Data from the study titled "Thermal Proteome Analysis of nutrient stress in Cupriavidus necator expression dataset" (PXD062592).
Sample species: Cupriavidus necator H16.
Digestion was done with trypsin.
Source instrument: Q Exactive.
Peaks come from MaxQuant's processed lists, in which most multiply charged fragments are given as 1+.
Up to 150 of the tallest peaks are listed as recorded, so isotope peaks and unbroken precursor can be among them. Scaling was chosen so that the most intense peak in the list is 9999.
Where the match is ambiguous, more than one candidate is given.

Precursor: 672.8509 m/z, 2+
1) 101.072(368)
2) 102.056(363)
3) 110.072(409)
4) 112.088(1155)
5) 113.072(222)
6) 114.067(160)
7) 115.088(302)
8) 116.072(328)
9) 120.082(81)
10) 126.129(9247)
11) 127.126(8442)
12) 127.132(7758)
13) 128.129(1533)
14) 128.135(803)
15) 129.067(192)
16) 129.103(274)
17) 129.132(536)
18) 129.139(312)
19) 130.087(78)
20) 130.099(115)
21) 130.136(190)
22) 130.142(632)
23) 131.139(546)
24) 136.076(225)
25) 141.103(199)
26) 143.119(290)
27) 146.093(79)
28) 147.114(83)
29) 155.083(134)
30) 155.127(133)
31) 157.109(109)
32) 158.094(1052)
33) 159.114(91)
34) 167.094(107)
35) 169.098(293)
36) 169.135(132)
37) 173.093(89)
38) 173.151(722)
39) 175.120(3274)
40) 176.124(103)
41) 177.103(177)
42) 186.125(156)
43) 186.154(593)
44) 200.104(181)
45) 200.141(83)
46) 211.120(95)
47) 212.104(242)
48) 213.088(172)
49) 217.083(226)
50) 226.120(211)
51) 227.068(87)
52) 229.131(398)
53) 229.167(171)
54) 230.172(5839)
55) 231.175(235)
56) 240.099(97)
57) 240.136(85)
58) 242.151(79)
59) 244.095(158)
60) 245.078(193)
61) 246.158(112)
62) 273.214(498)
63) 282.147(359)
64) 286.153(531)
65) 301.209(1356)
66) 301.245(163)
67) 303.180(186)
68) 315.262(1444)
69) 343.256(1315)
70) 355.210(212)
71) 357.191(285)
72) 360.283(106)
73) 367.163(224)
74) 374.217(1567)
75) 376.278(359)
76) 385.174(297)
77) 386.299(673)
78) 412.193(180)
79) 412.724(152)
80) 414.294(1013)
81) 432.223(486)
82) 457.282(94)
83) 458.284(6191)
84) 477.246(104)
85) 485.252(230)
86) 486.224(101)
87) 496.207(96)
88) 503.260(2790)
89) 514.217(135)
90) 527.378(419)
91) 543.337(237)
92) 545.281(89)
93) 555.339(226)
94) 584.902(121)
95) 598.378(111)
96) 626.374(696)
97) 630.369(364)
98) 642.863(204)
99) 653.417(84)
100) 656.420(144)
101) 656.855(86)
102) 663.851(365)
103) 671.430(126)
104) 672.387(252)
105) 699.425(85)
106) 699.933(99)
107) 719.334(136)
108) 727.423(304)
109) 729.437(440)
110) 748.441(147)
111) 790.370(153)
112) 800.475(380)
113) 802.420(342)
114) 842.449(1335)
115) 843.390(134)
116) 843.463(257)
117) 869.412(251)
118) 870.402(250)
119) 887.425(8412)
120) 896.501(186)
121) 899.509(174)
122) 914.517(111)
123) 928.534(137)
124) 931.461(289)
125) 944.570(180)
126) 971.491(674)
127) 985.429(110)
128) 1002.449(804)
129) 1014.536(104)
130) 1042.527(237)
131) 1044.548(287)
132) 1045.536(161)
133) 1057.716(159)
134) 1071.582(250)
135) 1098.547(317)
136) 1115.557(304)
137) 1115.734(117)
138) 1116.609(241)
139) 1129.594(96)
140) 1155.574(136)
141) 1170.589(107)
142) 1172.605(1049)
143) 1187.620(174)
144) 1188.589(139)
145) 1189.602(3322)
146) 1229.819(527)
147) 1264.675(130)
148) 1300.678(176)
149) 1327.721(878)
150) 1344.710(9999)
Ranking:
* [+229.1629]-IDPATDEAGAR, 0.99
Mods: a TMT 6/10/11-plex tag on the N-terminus
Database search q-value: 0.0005
Measured neutral mass: 1343.687 Da
Residues the ladder does not order: none
Fragment ions: y1 (175.120), y2 (246.158), y3 (303.180), y4 (374.217), y5 (503.260), y7 (719.334), y8 (790.370), y9 (887.425), y10 (1002.449), b1 (343.256), b2 (458.284), b3 (555.339), b4 (626.374), b5 (727.423), b6 (842.449), b7 (971.491), b8 (1042.527), b10 (1170.589), y1-H2O (157.109), y1-NH3 (158.094), y2-NH3 (229.131), y3-NH3 (286.153), y4-NH3 (357.191), y5-H2O (485.252), y9-H2O (869.412), y9-NH3 (870.402), y10-NH3 (985.429), a1 (315.262), a4 (598.378), a5 (699.425), a8 (1014.536), parent-H2O^2 (663.851), parent (1344.710), internal AG-CO (101.072), internal AG (129.067), internal PA-CO (141.103), internal AT-H2O (155.083), internal PA (169.098), internal AT (173.093), internal AGA (200.104), internal DP (213.088), internal TD (217.083), internal DE-H2O (227.068), internal DE (245.078), internal DPAT (385.174), internal PATDE (514.217), imm E (102.056), imm R-NH3 (112.088), cleaved tag (230.172), reporter ion (126.129), reporter ion (127.126), reporter ion (127.132), reporter ion (128.129), reporter ion (128.135), reporter ion (129.132), reporter ion (129.139), reporter ion (130.136), reporter ion (130.142), reporter ion (131.139), y1 13C (176.124), cleaved tag 13C (231.175)